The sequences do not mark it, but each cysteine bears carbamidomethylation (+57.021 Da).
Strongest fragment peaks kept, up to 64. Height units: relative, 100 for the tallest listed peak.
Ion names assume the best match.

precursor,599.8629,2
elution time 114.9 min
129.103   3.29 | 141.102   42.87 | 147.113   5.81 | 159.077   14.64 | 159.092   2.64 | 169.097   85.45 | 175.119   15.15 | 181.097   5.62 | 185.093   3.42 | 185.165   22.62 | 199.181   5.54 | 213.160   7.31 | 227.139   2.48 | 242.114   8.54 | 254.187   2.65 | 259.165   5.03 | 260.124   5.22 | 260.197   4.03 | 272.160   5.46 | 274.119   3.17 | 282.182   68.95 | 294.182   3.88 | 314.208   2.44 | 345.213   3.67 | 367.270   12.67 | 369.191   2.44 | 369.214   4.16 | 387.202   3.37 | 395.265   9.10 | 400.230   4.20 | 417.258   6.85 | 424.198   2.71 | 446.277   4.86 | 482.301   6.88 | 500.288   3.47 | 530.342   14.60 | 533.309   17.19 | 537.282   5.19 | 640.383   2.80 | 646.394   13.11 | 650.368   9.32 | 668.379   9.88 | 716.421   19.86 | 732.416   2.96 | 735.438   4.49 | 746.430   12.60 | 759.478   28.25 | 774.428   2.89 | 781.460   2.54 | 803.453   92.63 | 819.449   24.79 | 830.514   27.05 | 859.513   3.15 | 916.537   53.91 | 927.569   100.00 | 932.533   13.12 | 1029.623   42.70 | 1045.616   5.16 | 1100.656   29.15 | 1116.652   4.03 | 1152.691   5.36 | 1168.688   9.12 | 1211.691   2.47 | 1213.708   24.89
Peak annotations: 147.113 y1 +K; 260.197 y2 +I; 446.277 y3 +W; 533.309 y4 +S; 646.394 y5 +I; 759.478 y6 +L; 830.514 y7 +A; 927.569 y8 +P; 159.077 b2 +TG; 272.160 b3 +L; 369.214 b4 +P; 129.103 y1-H2O; 735.438 b8-H2O; 282.182 internal LPA; 314.208 internal LIS; 369.191 internal ISW-H2O; 387.202 internal ISW; 395.265 internal LPAL; 482.301 internal PALIS; 500.288 internal LISW; 668.379 internal PALISW; 159.092 imm W
Ranked matches:
- TGLPALISWIK 0.99
Precursor error: -0.7 ppm | Matched intensity: 35% | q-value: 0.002 | Source protein: Melittin (MELT, P01501) | Residues: 54-64 | Organism: Apis mellifera | Neutral mass: 1197.711 Da

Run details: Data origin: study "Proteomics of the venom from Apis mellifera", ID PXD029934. In terms of species, the sample is from Apis mellifera. Proteo-transcriptomic and comparative genomic study of the origin of bee venom genes across hymenopteran genomes. This dataset holds a single shotgun proteomics run of crude honeybee venom used to validate transcriptome-predicted venom proteins. The sample: material: crude venom. The peptides result from digestion with trypsin. Measurements were performed with Q Exactive HF-X as the instrument.